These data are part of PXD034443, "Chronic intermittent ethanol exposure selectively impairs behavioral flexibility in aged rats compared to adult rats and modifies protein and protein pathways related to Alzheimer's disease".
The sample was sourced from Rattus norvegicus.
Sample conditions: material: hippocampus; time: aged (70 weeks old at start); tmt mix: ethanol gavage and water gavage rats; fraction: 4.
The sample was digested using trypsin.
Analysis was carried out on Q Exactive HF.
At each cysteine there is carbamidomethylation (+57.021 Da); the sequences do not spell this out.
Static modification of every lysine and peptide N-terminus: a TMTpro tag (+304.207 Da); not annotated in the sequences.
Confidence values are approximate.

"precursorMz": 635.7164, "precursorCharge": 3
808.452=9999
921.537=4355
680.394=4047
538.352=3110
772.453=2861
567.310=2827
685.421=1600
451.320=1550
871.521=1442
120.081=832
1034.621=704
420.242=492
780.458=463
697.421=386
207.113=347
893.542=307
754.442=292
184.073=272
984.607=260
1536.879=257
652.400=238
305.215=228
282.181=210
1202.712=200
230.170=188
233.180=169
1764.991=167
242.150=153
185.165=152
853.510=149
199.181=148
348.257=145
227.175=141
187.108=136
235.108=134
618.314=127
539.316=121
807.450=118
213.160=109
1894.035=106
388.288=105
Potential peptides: {"DFLQIIVSFSK": 0.99}
Modified residues: only the fixed ones; Elemental formula: C78[13C]14H147N15[15N]4O23; Theoretical neutral mass: 1904.1268 Da; Protein's organism: Rattus norvegicus; Order taken from the database: none
Interpreted peaks: 120.081 = imm. F, 185.165 = IV-CO internal, 187.108 = VS internal, 199.181 = II-CO internal, 207.113 = SF-CO internal, 213.160 = IV internal, 227.175 = II internal, 235.108 = SF internal, 242.150 = LQ internal, 305.215 = whole tag, 420.242 = b1, 451.320 = y1, 538.352 = y2, 539.316 = a2, 567.310 = b2, 652.400 = a3, 680.394 = b3, 685.421 = y3, 754.442 = y4-H2O, 772.453 = y4, 780.458 = a4, 808.452 = b4, 853.510 = y5-H2O, 871.521 = y5, 893.542 = a5, 921.537 = b5, 984.607 = y6, 1034.621 = b6, 1202.712 = b8-H2O